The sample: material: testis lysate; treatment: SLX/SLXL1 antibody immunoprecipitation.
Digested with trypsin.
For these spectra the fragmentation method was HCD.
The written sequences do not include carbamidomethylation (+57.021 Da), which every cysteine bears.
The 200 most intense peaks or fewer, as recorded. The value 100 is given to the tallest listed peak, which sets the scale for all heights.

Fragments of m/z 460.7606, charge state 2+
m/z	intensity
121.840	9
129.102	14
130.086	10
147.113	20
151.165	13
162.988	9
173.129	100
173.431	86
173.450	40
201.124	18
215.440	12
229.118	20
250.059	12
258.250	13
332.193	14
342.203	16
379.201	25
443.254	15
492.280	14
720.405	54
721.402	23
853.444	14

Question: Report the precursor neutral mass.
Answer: The expression (m/z − 1.00728) × 2 evaluates to 919.507 Da.

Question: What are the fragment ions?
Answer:
ion	m/z
y1	147.113
y3	379.201
y4	492.280
y6	720.405
b2	201.124
y1-H2O	129.102
y1-NH3	130.086
a2	173.129
internal LD	229.118
internal LDL	342.203
internal DLLT	443.254
y6 isotope	721.402

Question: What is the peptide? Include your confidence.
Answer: SLDLLTMK
Confidence in the match: high

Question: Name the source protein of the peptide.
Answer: Septin-14 (Septin14, Q9DA97), residues 173 to 180.